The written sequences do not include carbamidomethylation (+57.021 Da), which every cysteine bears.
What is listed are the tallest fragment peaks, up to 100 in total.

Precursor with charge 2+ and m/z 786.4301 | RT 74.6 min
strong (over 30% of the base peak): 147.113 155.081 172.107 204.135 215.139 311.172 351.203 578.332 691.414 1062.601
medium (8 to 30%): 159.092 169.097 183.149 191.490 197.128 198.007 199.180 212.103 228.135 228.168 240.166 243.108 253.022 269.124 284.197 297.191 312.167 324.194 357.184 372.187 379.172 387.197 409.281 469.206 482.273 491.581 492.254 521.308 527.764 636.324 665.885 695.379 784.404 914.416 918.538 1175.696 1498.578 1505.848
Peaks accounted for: 147.113 y1 | 204.135 y2 | 351.203 y3 | 521.308 y5 | 578.332 y6 | 691.414 y7 | 918.538 y9 | 1062.601 y11 | 1175.696 y12 | 243.108 b4 | 379.172 b6-H2O | 492.254 b7-H2O | 155.081 GP internal | 212.103 GGP internal | 228.135 NL internal | 269.124 GGPG internal | 284.197 LLG internal | 372.187 IGSN internal
Sequence: GAGGPGIGSNLLGGIFGK
How sure: very high
Modified residues: none
Elemental formula: C70H114N20O21
Bond coverage: 10 of 17
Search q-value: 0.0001
Protein: Thioredoxin M-type, chloroplastic (MMYC01_200822, A0A175WGD0)
Species: Madurella mycetomatis
Observed mass: 1570.846 Da
Order not shown by the fragments: G1-G4, P5-G6, G8-S9, N10-L11, G14-I15

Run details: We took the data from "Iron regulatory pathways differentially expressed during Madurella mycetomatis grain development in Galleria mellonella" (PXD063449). The sample originates from Madurella mycetomatis. Digestion was done with trypsin. Spectra from Q Exactive, fragmentation method HCD.